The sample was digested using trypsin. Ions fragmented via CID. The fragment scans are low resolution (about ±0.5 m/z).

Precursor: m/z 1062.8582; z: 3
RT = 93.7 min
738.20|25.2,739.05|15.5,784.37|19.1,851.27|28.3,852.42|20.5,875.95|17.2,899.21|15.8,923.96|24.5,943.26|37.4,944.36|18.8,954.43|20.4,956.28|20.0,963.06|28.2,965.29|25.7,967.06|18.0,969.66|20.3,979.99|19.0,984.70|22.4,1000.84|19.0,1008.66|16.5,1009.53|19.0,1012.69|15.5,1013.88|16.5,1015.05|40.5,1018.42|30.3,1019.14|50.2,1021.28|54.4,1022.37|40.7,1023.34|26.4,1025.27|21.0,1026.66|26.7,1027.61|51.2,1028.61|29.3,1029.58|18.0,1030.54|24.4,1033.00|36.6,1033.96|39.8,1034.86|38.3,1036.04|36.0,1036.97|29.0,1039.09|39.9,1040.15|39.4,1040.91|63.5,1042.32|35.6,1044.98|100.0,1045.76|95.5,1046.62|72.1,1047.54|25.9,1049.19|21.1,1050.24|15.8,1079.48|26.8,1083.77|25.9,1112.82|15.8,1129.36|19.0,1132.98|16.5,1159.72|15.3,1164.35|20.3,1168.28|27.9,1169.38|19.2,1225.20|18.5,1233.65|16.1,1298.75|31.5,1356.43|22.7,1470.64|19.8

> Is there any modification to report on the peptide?
Nope.

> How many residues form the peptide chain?
28 amino acid residues.

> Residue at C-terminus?
Lysine, K.

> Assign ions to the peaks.
738.20: y6+
851.27: y7+ +L
923.96: y17++
1233.65: y22++
1033.96: y27+++
965.29: b8+
963.06: b17++
1083.77: b19++ +QL
1298.75: b23++
1356.43: b24++ +D
875.95: b15++ or y16++
739.05: y6+ isotope

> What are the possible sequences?
1) SVTYNREDYPDPEALSSQLGILFDDLTK, 99%

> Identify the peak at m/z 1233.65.
The peak at m/z 1233.65 is assigned to y22++, which represents the last 22 residues (EDYPDPEALSSQLGILFDDLTK), charge 2+.

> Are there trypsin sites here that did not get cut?
1 skipped, after R6.